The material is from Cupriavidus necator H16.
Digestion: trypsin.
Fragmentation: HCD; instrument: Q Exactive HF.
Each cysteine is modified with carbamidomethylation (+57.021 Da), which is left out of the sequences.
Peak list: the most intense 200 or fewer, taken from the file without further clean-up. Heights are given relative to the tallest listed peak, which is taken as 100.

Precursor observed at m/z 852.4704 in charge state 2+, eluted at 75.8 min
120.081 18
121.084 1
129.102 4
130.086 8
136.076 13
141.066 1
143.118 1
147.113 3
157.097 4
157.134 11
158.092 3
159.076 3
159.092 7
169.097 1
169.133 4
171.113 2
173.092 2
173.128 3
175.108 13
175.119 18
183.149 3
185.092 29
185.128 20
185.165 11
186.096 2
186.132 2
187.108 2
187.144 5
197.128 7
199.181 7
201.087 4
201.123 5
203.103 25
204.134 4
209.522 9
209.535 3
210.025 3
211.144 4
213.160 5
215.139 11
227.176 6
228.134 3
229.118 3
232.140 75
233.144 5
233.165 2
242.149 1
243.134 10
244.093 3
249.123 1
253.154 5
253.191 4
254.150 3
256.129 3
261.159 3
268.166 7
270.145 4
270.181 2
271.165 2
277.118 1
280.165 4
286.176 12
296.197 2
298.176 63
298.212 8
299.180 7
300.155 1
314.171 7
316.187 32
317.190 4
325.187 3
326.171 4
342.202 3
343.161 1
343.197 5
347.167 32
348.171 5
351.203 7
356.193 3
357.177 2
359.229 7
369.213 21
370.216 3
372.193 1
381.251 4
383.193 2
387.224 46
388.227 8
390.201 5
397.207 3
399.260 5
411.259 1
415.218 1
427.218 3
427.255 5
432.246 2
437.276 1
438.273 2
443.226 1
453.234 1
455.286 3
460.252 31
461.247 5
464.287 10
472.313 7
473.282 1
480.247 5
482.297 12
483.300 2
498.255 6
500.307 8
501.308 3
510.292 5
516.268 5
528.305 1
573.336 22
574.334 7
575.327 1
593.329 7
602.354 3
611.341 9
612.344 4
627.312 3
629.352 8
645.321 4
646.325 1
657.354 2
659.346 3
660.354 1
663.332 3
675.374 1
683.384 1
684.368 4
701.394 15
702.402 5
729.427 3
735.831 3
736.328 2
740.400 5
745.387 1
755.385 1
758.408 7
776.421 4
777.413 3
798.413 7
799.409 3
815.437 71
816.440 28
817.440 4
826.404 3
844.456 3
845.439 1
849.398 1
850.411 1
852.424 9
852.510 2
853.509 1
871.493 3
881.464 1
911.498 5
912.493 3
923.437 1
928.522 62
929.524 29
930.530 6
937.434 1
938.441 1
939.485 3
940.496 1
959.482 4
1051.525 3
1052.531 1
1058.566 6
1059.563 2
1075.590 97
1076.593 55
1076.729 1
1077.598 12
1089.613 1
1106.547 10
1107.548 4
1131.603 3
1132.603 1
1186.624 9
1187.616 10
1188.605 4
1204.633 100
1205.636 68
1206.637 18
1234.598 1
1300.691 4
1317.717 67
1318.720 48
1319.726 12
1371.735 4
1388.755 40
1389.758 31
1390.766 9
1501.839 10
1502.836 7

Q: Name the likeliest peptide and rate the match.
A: TTLALEFLNQILDGR
ID confidence: secure

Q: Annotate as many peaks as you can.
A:
- immonium F, 120.081
- immonium F iso1, 121.084
- internal-LA-CO, 157.134
- y1-NH3, 158.092
- a2, 175.108
- y1, 175.119
- b2-H2O, 185.092
- internal-LA, 185.128
- b2-H2O iso1, 186.096
- internal-LA iso1, 186.132
- internal-TL-CO, 187.144
- internal-TL-H2O, 197.128
- internal-IL-CO, 199.181
- internal-LD-CO, 201.123
- b2, 203.103
- internal-TL, 215.139
- internal-IL, 227.176
- internal-LN, 228.134
- internal-LD, 229.118
- y2, 232.140
- y2 iso1, 233.144
- internal-FL-CO, 233.165
- internal-QI, 242.149
- internal-LE, 243.134
- internal-EF-CO, 249.123
- internal-FL, 261.159
- internal-TLA-H2O, 268.166
- internal-EF, 277.118
- internal-TLA, 286.176
- b3-H2O, 298.176
- internal-LAL, 298.212
- b3-H2O iso1, 299.180
- internal-ALE, 314.171
- b3, 316.187
- b3 iso1, 317.190
- internal-ILD, 342.202
- y3, 347.167
- y3 iso1, 348.171
- internal-LNQ, 356.193
- a4, 359.229
- b4-H2O, 369.213
- b4-H2O iso1, 370.216
- internal-LEF-H2O, 372.193
- b4, 387.224
- b4 iso1, 388.227
- internal-LEF, 390.201
- internal-TLAL, 399.260
- internal-LALE, 427.255
- y4-NH3, 443.226
- y4, 460.252
- a5, 472.313
- b5-H2O, 482.297
- b5-H2O iso1, 483.300
- b5, 500.307
- b5 iso1, 501.308
- y5, 573.336
- y5 iso1, 574.334
- b6-H2O, 611.341
- b6-H2O iso1, 612.344
- b6, 629.352
- y6-H2O, 683.384
- y6-NH3, 684.368
- y6, 701.394
- y6 iso1, 702.402
- b7-H2O, 758.408
- b7, 776.421
- y7-NH3, 798.413
- y7-NH3 iso1, 799.409
- y7, 815.437
- y7 iso1, 816.440
- y7 iso2, 817.440
- b8-H2O, 871.493
- y8-NH3, 911.498
- y8-NH3 iso1, 912.493
- y8, 928.522
- y8 iso1, 929.524
- y8 iso2, 930.530
- y9-NH3, 1058.566
- y9-NH3 iso1, 1059.563
- y9, 1075.590
- y9 iso1, 1076.593
- y9 iso2, 1077.598
- b10, 1131.603
- b10 iso1, 1132.603
- y10-H2O, 1186.624
- y10-NH3, 1187.616
- y10, 1204.633
- y10 iso1, 1205.636
- y10 iso2, 1206.637
- y11-NH3, 1300.691
- y11, 1317.717
- y11 iso1, 1318.720
- y11 iso2, 1319.726
- y12-NH3, 1371.735
- y12, 1388.755
- y12 iso1, 1389.758
- y12 iso2, 1390.766
- y13, 1501.839
- y13 iso1, 1502.836

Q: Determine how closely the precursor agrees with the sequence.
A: That is an error of +0.5 ppm, since the calculated m/z is 852.4700.

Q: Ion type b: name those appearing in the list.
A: b2, b3, b4, b5, b6, b7 and b10.

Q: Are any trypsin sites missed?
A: No, none.

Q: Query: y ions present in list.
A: y1, y2, y3, y4, y5, y6, y7, y8, y9, y10, y11, y12 and y13.